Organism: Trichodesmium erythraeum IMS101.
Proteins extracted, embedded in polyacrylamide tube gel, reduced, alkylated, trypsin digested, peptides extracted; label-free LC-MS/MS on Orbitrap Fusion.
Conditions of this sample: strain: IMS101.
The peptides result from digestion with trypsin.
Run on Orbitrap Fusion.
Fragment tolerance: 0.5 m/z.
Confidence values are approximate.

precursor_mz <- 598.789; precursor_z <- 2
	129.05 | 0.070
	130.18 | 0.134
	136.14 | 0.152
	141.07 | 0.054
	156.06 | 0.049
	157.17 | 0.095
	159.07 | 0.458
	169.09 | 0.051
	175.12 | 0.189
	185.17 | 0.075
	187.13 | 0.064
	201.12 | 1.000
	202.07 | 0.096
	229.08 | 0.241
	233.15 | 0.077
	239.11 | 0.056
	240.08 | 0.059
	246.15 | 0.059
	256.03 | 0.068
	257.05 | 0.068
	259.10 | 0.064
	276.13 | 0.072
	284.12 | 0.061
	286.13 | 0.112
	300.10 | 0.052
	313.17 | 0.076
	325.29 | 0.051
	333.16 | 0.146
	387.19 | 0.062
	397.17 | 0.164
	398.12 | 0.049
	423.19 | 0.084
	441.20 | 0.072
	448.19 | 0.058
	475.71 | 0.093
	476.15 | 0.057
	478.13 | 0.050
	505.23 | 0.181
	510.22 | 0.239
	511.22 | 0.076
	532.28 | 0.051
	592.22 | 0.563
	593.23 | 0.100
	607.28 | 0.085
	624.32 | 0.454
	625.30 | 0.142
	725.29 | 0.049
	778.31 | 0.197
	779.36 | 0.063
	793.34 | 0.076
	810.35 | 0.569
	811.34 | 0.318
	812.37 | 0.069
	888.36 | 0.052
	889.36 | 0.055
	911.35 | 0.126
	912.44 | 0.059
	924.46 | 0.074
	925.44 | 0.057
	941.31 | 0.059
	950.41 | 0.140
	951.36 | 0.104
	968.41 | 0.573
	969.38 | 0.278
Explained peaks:
ion	m/z
a2	201.12
y8	968.41
y6	810.35
immonium W	159.07
y5	624.32
y6 M+1	811.34
y8 M+1	969.38
b2	229.08
y4	510.22
y1	175.12
y5 M+1	625.30
y8-H2O	950.41
y7	911.35
b3	286.13
y1-H2O	157.17
y8-H2O(2+)	475.71
y5-NH3	607.28
y3	423.19
y6-NH3	793.34
y4 M+1	511.22
y2	276.13
y2-NH3	259.10
b4	387.19
y7 M+1	912.44
What it could be:
* DLGTWNSFTR (firm, 99%)
Calculated mass: 1195.5622 Da
Bonds covered: 8 of 9
From protein: Pentapeptide repeat (Tery_4112, Q10XA4)
Position in protein: 255-264